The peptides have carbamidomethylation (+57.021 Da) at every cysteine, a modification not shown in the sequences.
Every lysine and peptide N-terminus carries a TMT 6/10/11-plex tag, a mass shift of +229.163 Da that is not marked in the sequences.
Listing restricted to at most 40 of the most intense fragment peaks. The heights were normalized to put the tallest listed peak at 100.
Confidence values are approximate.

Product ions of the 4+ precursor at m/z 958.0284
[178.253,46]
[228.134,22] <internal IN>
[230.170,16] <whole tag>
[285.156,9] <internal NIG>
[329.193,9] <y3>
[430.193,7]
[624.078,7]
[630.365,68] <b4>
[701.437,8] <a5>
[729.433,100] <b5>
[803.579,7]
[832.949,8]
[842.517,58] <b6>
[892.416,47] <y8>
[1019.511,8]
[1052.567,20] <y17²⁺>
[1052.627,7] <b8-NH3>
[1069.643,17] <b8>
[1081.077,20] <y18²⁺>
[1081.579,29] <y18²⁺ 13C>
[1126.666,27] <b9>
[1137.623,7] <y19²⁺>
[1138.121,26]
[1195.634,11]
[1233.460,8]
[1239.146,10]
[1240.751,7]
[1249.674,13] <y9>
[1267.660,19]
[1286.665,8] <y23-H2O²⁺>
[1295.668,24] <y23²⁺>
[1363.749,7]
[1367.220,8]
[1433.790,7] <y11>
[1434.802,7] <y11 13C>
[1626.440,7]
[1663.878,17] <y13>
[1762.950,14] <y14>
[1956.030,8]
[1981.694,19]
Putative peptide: AITDVINIGIGGSDLGPLMVTEALKPYSSEGPR
ID confidence: 0.90
Modifications: only the fixed ones
Molecular formula: C164[13C]8H284N40[15N]2O53S
Error: +2.5 ppm
Bonds covered: 15 of 32
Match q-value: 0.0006
Protein's organism: Bos taurus
Precursor neutral mass: 3828.084 Da

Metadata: The study covers Homo sapiens and Bos taurus. Experimental condition: material: eye lens; extract: tryptic peptides, high-pH reversed-phase fraction; fraction: 4. Enzyme: trypsin. These are HCD spectra acquired on Orbitrap Fusion Lumos.